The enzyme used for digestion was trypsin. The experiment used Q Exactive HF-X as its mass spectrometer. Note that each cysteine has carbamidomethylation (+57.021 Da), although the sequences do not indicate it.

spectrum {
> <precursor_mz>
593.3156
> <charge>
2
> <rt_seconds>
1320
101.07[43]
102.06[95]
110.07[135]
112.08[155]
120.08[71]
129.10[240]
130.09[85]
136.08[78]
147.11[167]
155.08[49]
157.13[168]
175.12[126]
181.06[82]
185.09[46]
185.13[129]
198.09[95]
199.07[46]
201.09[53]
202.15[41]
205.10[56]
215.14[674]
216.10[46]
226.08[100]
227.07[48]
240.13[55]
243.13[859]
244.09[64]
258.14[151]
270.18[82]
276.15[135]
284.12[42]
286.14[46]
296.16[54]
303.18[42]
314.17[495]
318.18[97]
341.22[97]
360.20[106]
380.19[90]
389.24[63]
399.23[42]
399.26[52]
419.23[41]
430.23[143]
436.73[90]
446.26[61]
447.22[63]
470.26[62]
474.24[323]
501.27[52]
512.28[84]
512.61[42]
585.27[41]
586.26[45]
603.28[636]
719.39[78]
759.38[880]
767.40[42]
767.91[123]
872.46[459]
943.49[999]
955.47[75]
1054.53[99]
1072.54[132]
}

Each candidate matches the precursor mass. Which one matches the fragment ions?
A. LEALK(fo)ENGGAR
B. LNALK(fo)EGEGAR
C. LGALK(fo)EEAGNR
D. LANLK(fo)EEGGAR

A, namely LEALK(fo)ENGGAR. Ion types: b and y; matched: 13 for A, 3 for B, 2 for C and 5 for D.

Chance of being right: 90%
Peak identities: 175.12 is y1 +R, 303.18 is y3 +GA, 360.20 is y4 +G, 474.24 is y5 +N, 603.28 is y6 +E, 759.38 is y7 +K(fo), 380.19 is y7++, 872.46 is y8 +L, 436.73 is y8++, 943.49 is y9 +A, 1072.54 is y10 +E, 243.13 is b2 +LE, 314.17 is b3 +A, 585.27 is y6-H2O, 586.26 is y6-NH3, 1054.53 is y10-H2O, 296.16 is b3-H2O, 215.14 is a2, 157.13 is int. AL-CO, 185.13 is int. AL, 201.09 is int. EA, 216.10 is int. EN-CO, 226.08 is int. EN-H2O, 244.09 is int. EN, 258.14 is int. K(fo)E-CO, 270.18 is int. LK(fo), 286.14 is int. K(fo)E, 341.22 is int. ALK(fo), 470.26 is int. EALK(fo), 102.06 is imm(E)